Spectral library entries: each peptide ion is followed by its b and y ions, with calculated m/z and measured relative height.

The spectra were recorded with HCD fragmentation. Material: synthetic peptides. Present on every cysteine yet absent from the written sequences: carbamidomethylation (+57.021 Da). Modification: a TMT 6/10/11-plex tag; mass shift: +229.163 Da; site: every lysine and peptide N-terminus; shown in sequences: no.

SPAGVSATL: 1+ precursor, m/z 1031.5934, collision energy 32
(317.202 100) b1
(641.382 86) b5
(542.314 75) b4
(728.414 58) b6
(715.398 48) y8
(799.451 45) b7
(485.292 41) b3
(900.499 31) b8
(233.150 4) y2
(414.255 3) b2
(547.309 2) y6
(391.219 1) y4

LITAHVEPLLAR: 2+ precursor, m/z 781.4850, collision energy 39
(343.254 100) b1
(569.377 100) y5
(175.119 58) y1
(628.423 50) b4
(1219.716 47) y11
(1106.632 43) y10
(456.338 41) b2
(497.300 41) b7(2+)
(557.386 40) b3
(993.593 34) b7
(765.482 33) b5
(545.827 29) b8(2+)
(934.547 29) y8
(1005.584 27) y9
(698.420 18) y6
(797.488 18) y7
(864.550 13) b6
(602.369 12) b9(2+)
(246.156 8) y2

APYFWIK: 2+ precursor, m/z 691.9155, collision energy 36
(301.207 100) b1
(1082.624 72) y6
(376.276 57) y1
(675.439 40) y3
(489.360 36) y2
(822.508 25) y4
(708.392 21) b4
(894.471 18) b5
(561.323 12) b3
(1007.555 11) b6
(985.571 10) y5
(398.260 5) b2
(541.815 4) y6(2+)

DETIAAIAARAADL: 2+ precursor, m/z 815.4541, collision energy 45
(759.409 100) b5
(830.446 96) b6
(345.197 80) b1
(575.287 74) b3
(688.371 62) b4
(474.240 59) b2
(943.530 21) b7
(687.378 13) y7
(942.537 12) y10
(247.129 11) y2
(616.341 8) y6
(1156.668 6) y12
(1285.711 6) y13
(132.102 5) y1
(545.304 5) y5
(621.356 5) b10(2+)
(800.462 5) y8
(871.500 5) y9
(749.907 4) b13(2+)
(1014.567 4) b8
(692.393 3) b12(2+)

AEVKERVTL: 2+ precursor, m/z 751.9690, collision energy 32
(586.364 100) b6(2+)
(686.422 82) b8(2+)
(488.319 61) y4
(430.250 53) b2
(537.348 50) y7(2+)
(635.898 38) b7(2+)
(301.207 34) b1
(1015.619 30) b5
(1202.731 28) y8
(1073.688 27) y7
(529.318 16) b3
(601.869 14) y8(2+)
(974.620 14) y6
(617.362 13) y5
(886.576 10) b4

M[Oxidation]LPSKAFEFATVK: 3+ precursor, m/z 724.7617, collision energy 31
(841.998 100) y11(2+)
(376.276 60) y1
(794.497 56) y5
(689.894 51) b8(2+)
(576.392 47) y3
(647.429 44) y4
(798.947 33) b10(2+)
(898.540 33) y12(2+)
(763.428 32) b9(2+)
(377.206 28) b1
(490.290 28) b2
(923.540 27) y6
(475.344 26) y2
(625.373 21) b7(2+)
(551.838 20) b6(2+)
(749.955 19) y9(2+)
(849.470 18) b11(2+)
(1070.608 16) y7
(793.471 15) y10(2+)
(1141.646 14) y8
(516.320 11) b5(2+)